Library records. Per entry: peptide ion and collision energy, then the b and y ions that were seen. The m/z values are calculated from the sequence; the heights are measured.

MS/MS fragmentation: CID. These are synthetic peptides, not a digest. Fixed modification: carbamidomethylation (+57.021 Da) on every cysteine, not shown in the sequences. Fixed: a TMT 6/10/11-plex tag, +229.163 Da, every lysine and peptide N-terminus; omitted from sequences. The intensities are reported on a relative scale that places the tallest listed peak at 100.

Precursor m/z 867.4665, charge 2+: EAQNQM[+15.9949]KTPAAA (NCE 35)
329.182	6	y4
359.213	8	b1
430.230	8	y5
558.308	11	b3
652.855	20	b7^2
672.351	14	b4
688.364	5	y11^2
703.379	100	b8^2
751.906	4	b9^2
787.488	47	y6
800.410	14	b5
822.943	89	b11^2
934.523	5	y7
947.445	5	b6
1062.582	4	y8
1176.624	7	y9
1304.683	7	y10
1375.720	11	y11
1405.751	14	b8

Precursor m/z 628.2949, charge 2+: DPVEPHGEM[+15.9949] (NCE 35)
295.096	1	y2
345.197	25	b1
352.117	6	y3
452.740	17	b6^2
481.251	13	b7^2
489.176	5	y4
541.318	10	b3
545.772	62	b8^2
586.229	62	y5
670.361	100	b4
715.272	2	y6
767.414	4	b5
904.473	26	b6
911.393	15	y8
961.494	4	b7
1090.537	1	b8

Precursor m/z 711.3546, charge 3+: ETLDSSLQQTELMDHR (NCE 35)
312.178	100	y2
336.168	15	y5^2
359.213	9	b1
400.690	5	y6^2
427.205	25	y3
451.213	11	y7^2
460.260	9	b2
515.243	6	y8^2
558.245	54	y4
573.345	25	b3
579.272	14	y9^2
635.814	25	y10^2
671.329	82	y5
679.330	63	y11^2
688.371	78	b4
722.846	36	y12^2
775.404	28	b5
780.360	5	y13^2
800.372	63	y6
836.902	3	y14^2
862.436	99	b6
887.425	11	y15^2
901.420	95	y7
975.520	96	b7
979.472	42	b15^2
1029.478	68	y8
1103.578	60	b8
1157.537	28	y9
1231.637	16	b9
1270.621	1	y10
1332.684	3	b10
1444.685	1	y12
1461.727	3	b11